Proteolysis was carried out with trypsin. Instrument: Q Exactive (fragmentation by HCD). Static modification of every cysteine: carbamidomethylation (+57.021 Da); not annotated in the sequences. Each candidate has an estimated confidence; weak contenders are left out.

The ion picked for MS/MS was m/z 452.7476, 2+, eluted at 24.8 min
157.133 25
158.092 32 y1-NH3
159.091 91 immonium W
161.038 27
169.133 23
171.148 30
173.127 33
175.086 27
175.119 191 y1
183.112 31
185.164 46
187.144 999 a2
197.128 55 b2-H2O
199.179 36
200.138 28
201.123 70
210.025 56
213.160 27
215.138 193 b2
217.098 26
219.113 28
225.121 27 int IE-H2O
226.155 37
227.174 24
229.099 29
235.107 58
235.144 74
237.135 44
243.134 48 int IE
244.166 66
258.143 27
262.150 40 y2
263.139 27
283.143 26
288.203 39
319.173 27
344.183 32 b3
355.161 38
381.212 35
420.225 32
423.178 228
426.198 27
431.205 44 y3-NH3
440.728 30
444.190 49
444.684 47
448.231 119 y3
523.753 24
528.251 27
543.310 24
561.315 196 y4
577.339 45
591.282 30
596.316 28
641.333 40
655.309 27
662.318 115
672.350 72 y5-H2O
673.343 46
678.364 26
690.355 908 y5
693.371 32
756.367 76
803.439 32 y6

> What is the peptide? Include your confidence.
TIEIWSR
Posterior probability: 99%

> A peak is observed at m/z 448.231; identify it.
m/z 448.231 is y3: the last 3 residues (WSR), charge 1+.